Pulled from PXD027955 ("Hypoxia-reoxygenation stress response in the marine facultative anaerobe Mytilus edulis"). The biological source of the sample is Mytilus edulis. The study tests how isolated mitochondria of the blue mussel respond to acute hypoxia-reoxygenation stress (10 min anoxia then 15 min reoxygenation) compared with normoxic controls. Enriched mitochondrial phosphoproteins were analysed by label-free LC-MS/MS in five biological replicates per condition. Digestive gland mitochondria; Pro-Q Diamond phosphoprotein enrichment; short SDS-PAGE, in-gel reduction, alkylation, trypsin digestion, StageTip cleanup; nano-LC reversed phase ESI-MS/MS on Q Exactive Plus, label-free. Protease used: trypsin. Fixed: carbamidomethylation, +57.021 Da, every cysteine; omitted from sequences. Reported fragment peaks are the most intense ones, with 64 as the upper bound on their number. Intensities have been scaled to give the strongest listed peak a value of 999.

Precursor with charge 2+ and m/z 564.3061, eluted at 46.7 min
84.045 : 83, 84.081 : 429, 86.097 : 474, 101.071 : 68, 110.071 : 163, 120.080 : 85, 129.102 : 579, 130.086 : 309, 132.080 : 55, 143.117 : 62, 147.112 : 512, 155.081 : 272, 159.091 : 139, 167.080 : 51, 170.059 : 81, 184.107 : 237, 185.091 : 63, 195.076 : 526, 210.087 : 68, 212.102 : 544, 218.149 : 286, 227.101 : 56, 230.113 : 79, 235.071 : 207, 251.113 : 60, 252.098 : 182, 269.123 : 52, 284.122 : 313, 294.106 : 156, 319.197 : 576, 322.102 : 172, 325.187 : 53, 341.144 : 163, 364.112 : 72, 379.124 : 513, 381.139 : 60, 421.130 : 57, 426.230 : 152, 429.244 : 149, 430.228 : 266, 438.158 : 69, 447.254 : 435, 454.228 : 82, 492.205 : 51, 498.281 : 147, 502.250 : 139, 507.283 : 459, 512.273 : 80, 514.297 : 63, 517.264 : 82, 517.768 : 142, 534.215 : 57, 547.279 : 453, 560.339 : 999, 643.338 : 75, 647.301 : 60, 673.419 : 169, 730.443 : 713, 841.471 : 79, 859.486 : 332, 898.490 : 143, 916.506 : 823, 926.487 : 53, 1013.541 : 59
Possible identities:
* NPGEGIIQTAK (confidence 99%)
Share of listed intensity explained: 75% | Cleavages seen: 10 of 10 | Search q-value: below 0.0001 | From protein: UspA domain-containing protein (MEDL_14595, A0A8S3QZ01) | Location: 112-122 | Organism: Mytilus edulis | Precursor neutral mass: 1126.598 Da
Peak labels: 147.112: y1 +K | 218.149: y2 +A | 319.197: y3 +T | 447.254: y4 +Q | 560.339: y5 +I | 673.419: y6 +I | 730.443: y7 +G | 859.486: y8 +E | 916.506: y9 +G | 507.283: y10(2+) +P | 212.102: b2 +NP | 269.123: b3 +G | 129.102: y1-H2O | 130.086: y1-NH3 | 429.244: y4-H2O | 430.228: y4-NH3 | 841.471: y8-H2O | 898.490: y9-H2O | 498.281: y10-H2O(2+) | 195.076: b2-NH3 | 251.113: b3-H2O | 252.098: b3-NH3 | 381.139: b4-NH3 | 438.158: b5-NH3 | 184.107: a2 | 155.081: internal PG | 230.113: internal QT | 284.122: internal PGE | 341.144: internal PGEG | 454.228: internal PGEGI | 84.045: Imm-E-H2O | 84.081: Imm-K-NH3 | 86.097: Imm-L/I | 101.071: Imm-Q